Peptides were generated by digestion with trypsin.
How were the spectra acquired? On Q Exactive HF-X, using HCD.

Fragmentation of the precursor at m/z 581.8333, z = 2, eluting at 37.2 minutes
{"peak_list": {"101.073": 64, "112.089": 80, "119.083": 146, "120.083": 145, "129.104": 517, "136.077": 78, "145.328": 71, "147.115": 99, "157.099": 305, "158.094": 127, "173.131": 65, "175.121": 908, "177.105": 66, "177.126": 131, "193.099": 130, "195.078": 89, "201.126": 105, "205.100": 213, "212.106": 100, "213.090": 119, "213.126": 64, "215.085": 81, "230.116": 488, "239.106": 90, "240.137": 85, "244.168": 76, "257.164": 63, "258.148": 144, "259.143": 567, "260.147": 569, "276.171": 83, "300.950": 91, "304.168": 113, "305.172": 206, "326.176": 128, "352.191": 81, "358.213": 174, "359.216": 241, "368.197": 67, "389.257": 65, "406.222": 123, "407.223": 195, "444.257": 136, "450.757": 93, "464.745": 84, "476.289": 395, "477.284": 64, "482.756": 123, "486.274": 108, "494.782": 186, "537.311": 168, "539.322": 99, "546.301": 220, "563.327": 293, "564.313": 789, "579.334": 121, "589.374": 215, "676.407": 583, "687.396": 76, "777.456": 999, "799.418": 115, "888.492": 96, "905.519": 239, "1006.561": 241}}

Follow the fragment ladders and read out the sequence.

Since the precursor at m/z 581.8333 has charge 2+, its neutral mass is 1161.652 Da.

Beginning at water plus a proton (19.018), read the y ions from the C-terminus:
y1 175.121: +156.103 = R
y3 389.257: +214.136 = a gap (could be L/I + T, in either order)
y4 476.289: +87.032 = S
y5 589.374: +113.085 = L/I
y6 676.407: +87.033 = S
y7 777.456: +101.049 = T
y8 905.519: +128.063 = Q
y9 1006.561: +101.042 = T
From the final y ion to the whole peptide (MH+): 156.10 = a gap (could be R, or G + V, in either order)

Stepping through the b ions from the N-terminus, beginning from a proton (1.007):
b(n) 157.099: +156.092 = a gap (could be R, or G + V, in either order)
b(n) 258.148: +101.049 = T

Together the steps give <gap 156.092>TQTSLS<gap 214.136>R, with each open stretch written as its mass. I and L are not distinguished.

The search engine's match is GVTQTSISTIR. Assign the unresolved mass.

GV weighs 156.090, for the gap of 156.092.
TI weighs 214.132, for the gap of 214.136.
The peptide's calculated mass is 1161.635 Da.

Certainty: almost certain, 99%
Identified fragments: y1 = 175.121, y3 = 389.257, y4 = 476.289, y5 = 589.374, y6 = 676.407, y7 = 777.456, y8 = 905.519, y9 = 1006.561, b2 = 157.099, b3 = 258.148, y1-NH3 = 158.094, y8-NH3 = 888.492, y8-H2O++ = 444.257, y9-H2O++ = 494.782, b3-H2O = 240.137, b4-H2O = 368.197, a2 = 129.104, internal VT-CO = 173.131, internal VT = 201.126, internal TQ-H2O = 212.106, internal TQ = 230.116, imm(Q) = 101.073, imm(R-NH3) = 112.089